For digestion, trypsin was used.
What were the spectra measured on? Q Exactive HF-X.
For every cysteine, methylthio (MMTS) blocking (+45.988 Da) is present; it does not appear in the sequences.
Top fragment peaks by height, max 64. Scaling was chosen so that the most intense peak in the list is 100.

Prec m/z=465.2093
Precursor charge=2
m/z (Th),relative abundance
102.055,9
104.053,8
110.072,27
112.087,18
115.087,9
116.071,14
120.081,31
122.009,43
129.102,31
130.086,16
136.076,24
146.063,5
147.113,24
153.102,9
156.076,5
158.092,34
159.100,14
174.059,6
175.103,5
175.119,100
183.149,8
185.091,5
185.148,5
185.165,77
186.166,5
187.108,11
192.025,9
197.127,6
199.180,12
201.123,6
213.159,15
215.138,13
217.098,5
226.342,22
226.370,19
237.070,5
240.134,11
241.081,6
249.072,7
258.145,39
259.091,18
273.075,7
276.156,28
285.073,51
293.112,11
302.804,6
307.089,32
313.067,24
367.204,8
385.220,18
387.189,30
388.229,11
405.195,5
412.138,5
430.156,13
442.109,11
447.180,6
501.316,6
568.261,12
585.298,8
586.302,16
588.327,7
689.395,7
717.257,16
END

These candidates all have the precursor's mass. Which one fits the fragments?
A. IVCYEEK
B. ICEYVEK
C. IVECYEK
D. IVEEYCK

A
In terms of matched b and y ions, the counts are 6 for A, 2 for B, 4 for C and 3 for D.

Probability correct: 99%
Peak identities: 185.17 [a2], 258.15 [y2-H2O], 129.10 [y1-H2O], 387.19 [y3-H2O], 276.16 [y2], 136.08 [immonium Y], 147.11 [y1], 130.09 [y1-NH3], 717.26 [y5], 213.16 [b2], 568.26 [y4], 442.11 [internal CYE], 102.06 [immonium E], 186.17 [a2 iso1], 405.20 [y3], 412.14 [internal VCY]